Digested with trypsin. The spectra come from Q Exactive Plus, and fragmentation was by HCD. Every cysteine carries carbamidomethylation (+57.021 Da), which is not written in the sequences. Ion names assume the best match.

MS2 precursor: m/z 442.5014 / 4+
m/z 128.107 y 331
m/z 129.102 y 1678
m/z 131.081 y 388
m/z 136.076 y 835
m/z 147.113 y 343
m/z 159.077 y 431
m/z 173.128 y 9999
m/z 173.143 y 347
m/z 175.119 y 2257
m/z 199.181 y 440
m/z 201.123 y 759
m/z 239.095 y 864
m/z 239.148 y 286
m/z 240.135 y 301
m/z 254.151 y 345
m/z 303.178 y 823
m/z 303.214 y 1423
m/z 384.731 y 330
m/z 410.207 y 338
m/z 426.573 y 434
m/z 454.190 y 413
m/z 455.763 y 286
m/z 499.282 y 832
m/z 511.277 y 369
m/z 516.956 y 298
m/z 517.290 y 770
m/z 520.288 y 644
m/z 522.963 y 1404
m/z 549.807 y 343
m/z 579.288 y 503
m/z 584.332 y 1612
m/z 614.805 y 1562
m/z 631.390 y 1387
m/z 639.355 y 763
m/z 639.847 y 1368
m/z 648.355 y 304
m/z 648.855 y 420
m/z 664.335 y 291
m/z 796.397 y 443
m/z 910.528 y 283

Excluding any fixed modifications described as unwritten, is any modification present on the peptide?
No, nothing to report.

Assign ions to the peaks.
  175.119 y1 +R
  303.214 y2 +K
  631.390 y5 +SQL
  384.731 y6 2+ +H
  910.528 y8 +AA
  455.763 y8 2+
  520.288 y9 2+ +E
  584.332 y10 2+ +K
  648.355 y11 2+ +Q
  499.282 y13 3+ +SI
  522.963 y14 3+ +A
  201.123 b2 +SI
  511.277 y9-H2O 2+
  639.355 y11-H2O 2+
  639.847 y11-NH3 2+
  254.151 b3-H2O
  173.128 a2
  131.081 internal-AS-CO
  159.077 internal-AS
  648.855 y11 2+ iso1

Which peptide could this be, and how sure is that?
- SIASIQKEAAHSQLKR (prob. 99%)

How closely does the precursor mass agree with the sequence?
Against the calculated m/z of 442.5022, the error is -1.9 ppm.

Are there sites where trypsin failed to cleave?
The count is 2, after K7 and K15.

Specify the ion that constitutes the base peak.
At m/z 173.128 the ion is a2, which denotes the first 2 residues (SI), charge 1+, minus CO.